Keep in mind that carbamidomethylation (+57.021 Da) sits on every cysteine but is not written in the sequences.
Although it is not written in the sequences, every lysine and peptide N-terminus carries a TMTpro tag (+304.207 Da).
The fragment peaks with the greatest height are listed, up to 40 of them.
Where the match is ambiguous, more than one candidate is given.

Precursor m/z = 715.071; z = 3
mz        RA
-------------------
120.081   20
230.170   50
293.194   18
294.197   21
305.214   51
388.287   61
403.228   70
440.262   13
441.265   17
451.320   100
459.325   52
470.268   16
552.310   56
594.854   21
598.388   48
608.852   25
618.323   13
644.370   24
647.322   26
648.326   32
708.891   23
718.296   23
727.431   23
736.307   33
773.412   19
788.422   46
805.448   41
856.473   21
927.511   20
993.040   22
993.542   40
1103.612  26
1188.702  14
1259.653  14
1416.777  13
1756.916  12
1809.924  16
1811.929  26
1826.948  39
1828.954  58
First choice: TGRADIANLAEEFK
ID confidence: almost certain, 99%
Chemical formula: C82[13C]14H157N21[15N]4O29 | Share of listed intensity explained: 50% | Bonds covered: 7 of 13 | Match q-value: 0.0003 | Protein match: Aconitate hydratase, mitochondrial (Aco2, Q9ER34) | Protein positions: 310-323 | Protein's organism: Rattus norvegicus | Precursor neutral mass: 2142.191 Da | Residues whose order the peaks leave open: T1-D5, I6-N8
Matched peaks: 451.320 [y1] | 598.388 [y2] | 727.431 [y3] | 856.473 [y4] | 927.511 [y5] | 805.448 [b5] | 403.228 [b5++] | 1103.612 [b8] | 552.310 [b8++] | 608.852 [b9++] | 644.370 [b10++] | 1416.777 [b11] | 708.891 [b11++] | 773.412 [b12++] | 788.422 [b5-NH3] | 120.081 [Imm-F] | 305.214 [cleaved tag]

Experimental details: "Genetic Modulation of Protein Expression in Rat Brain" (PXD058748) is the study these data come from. The sample was taken from Rattus norvegicus. Recorded for this sample: material: whole brain. Proteins were proteolysed with trypsin. Spectra from Orbitrap Fusion, fragmentation method HCD.